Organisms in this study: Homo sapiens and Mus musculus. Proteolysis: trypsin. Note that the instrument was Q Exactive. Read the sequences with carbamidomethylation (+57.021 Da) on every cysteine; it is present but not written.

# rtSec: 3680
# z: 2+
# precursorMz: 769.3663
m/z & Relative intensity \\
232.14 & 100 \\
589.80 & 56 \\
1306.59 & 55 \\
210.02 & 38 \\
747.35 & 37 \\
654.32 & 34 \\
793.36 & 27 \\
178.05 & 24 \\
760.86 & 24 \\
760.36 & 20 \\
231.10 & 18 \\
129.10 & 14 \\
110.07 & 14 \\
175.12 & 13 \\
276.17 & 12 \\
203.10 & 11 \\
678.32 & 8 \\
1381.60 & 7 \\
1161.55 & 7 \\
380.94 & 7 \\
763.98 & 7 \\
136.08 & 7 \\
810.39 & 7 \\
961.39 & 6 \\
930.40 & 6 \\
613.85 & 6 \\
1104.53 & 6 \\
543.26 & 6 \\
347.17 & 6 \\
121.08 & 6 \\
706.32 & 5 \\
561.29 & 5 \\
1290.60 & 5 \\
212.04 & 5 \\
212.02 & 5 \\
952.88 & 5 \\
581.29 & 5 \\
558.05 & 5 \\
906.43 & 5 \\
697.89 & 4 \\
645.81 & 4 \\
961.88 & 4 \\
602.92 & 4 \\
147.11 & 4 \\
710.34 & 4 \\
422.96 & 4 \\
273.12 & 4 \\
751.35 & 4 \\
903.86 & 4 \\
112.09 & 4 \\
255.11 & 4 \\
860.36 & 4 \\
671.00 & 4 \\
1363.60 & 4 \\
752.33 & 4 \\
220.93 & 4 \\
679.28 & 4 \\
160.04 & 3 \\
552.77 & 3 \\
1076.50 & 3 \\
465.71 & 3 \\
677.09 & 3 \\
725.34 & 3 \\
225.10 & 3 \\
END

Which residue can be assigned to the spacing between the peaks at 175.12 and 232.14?
Measured gap 57.02 versus residue mass 57.02: a match to glycine (G).

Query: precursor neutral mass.
Using (m/z − 1.00728) × 2, the mass is 1536.718 Da.

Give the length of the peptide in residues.
The peptide is 14 residues long.

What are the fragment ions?
175.12 [y(1)], 232.14 [y(2)], 347.17 [y(3)], 810.39 [y(7)], 561.29 [y(10)(2+)], 589.80 [y(11)(2+)], 654.32 [y(12)(2+)], 231.10 [b(2)], 1306.59 [b(12)], 1363.60 [b(13)], 543.26 [y(5)-NH3], 706.32 [y(6)-NH3], 793.36 [y(7)-NH3], 1104.53 [y(10)-NH3], 552.77 [y(10)-NH3(2+)], 1161.55 [y(11)-NH3], 581.29 [y(11)-NH3(2+)], 1290.60 [y(12)-NH3], 645.81 [y(12)-NH3(2+)], 710.34 [b(7)-H2O], 203.10 [a(2)], 760.36 [p-H2O(2+)], 760.86 [p-NH3(2+)], 112.09 [R-NH3 immonium], 136.08 [Y immonium]

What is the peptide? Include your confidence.
  TEEGPTLSYGRDGR [0.99]

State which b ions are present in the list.
b2, b12 and b13.

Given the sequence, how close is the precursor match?
The calculated m/z equals 769.3657; accordingly, the error equals +0.8 ppm.

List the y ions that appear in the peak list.
y1, y2, y3, y7, y10, y11 and y12.

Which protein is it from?
Matrin-3 (MATR3, P43243, Homo sapiens), residues 150 to 163; number of other genes with the same peptide: 2.